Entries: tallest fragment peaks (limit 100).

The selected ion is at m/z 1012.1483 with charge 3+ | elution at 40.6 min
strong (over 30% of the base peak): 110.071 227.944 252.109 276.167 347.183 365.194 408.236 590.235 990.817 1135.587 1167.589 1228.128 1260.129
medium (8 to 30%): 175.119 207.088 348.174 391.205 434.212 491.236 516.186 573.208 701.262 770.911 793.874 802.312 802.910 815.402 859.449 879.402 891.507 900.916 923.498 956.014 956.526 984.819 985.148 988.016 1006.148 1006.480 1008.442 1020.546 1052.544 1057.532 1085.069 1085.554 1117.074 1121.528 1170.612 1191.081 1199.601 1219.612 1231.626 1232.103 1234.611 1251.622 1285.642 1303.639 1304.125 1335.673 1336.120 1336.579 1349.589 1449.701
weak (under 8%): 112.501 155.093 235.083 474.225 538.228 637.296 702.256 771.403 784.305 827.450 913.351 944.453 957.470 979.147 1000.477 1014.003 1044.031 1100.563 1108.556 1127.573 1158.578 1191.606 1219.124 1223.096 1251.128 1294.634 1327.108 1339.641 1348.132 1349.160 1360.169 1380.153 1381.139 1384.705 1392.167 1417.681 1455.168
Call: HNLC[Trioxidation]GQTEEEKIRVDILENQVM[Oxidation]DTR - high
Calculated mass: 3033.4132 Da
Mass error: +3.3 ppm
Explained intensity: 67%
Cleavages seen: 20 of 24
From protein: Glutathione S-transferase (LOC101705794, A0AAX6PK27)
Protein's organism: Heterocephalus glaber
Ion assignments: 110.071 imm H, 175.119 y1, 235.083 b2-NH3, 252.109 b2, 276.167 y2, 347.183 b3-H2O, 365.194 b3, 516.186 b4, 538.228 y4, 573.208 b5, 637.296 y5, 701.262 b6, 770.911 y13-CH4SO^2+, 784.305 b7-H2O, 793.874 b13^2+, 802.312 b7, 802.910 y13^2+, 815.402 y7-CH4SO, 827.450 y14-CH4SO^2+, 859.449 y14^2+, 879.402 y7, 900.916 b15^2+, 913.351 b8-H2O, 923.498 y15^2+, 956.014 y16-CH4SO^2+, 957.470 b16^2+, 988.016 y16^2+, 990.817 p-CH4SO^3+, 1006.148 p-H2O^3+, 1006.480 p-NH3^3+, 1008.442 y8, 1014.003 b17^2+, 1020.546 y17-CH4SO^2+, 1044.031 y17-NH3^2+, 1052.544 y17^2+, 1057.532 y9-CH4SO, 1085.069 y18-CH4SO^2+, 1108.556 y18-NH3^2+, 1117.074 y18^2+, 1121.528 y9, 1135.587 y19-CH4SO^2+, 1158.578 y19-H2O^2+, 1167.589 y19^2+, 1170.612 y10-CH4SO, 1223.096 y20-NH3^2+, 1228.128 y21-CH4SO^2+, 1231.626 y20^2+, 1234.611 y10, 1251.128 y21-H2O^2+, 1251.622 y21-NH3^2+, 1260.129 y21^2+, 1285.642 y11-CH4SO, 1327.108 y22-NH3^2+, 1360.169 y23-CH4SO^2+, 1380.153 b23^2+, 1384.705 y12-CH4SO, 1392.167 y23^2+

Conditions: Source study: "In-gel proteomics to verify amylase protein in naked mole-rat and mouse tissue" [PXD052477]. The study's record names Mus musculus and Heterocephalus glaber. Experimental condition: extract: in-gel tryptic digest. Enzymatic digestion was performed using trypsin. Data were collected with HCD fragmentation on Orbitrap Exploris 480.